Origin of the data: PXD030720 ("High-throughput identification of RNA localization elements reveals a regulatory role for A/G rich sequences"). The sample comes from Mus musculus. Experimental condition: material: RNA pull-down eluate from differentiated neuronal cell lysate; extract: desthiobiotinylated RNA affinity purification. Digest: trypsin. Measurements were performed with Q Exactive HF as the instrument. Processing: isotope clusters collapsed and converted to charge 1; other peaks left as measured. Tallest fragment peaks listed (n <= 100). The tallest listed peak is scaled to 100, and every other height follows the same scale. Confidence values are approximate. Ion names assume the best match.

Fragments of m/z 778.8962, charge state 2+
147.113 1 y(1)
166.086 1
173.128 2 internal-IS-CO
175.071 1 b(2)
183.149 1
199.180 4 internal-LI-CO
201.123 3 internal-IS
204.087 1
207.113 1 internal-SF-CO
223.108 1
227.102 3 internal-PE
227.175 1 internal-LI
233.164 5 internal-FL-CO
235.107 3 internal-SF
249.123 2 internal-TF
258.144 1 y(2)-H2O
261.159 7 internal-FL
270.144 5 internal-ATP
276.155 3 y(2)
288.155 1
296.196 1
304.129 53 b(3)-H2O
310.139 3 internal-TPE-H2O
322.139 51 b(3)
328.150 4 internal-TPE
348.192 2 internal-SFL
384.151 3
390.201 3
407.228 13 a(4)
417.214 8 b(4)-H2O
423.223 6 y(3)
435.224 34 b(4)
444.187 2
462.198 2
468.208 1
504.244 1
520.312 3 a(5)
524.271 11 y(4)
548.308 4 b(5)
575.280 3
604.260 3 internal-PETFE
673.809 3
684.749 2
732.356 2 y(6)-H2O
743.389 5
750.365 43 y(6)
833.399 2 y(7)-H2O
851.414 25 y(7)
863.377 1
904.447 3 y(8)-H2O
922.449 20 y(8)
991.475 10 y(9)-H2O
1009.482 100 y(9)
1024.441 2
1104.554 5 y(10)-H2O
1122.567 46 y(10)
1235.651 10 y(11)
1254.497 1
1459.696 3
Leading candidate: SSFLISATPETFEK
Conf.: almost certain
Modified residues: none; Chemical formula: C71H109N15O24; Intensity explained: 92%; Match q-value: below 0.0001; Protein's organism: Mus musculus; Order taken from the database: P9-E10